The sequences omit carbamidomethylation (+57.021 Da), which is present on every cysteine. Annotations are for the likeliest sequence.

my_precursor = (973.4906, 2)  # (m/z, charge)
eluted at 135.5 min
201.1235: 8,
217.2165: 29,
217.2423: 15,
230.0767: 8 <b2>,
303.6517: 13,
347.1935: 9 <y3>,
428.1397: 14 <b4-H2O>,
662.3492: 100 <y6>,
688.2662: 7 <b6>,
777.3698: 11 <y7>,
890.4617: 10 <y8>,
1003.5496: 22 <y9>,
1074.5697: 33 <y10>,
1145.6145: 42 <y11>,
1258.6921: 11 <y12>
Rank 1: NDSELELAALLDPFAAEK (0.99)
PTMs: none | Formula: C86H136N20O31 | Monoisotopic mass: 1944.9680 Da | Precursor mass error: -0.7 ppm | Intensity explained: 81% | Backbone bonds with an ion: 9 of 17 | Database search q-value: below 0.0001 | Protein: 4-hydroxy-tetrahydrodipicolinate reductase (dapB, Q8DUL9) | Protein positions: 24-41 | Species: Streptococcus mutans | Neutral mass: 1944.967 Da

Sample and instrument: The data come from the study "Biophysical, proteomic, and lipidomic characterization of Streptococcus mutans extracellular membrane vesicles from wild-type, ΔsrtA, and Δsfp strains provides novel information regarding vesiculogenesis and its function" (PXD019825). Sample organism: Streptococcus mutans serotype C. Sample details: material: cytoplasmic membrane; medium: Terleckyj defined medium; genotype: srtA deletion. Protein cleavage by trypsin. Spectra were acquired on Q Exactive HF.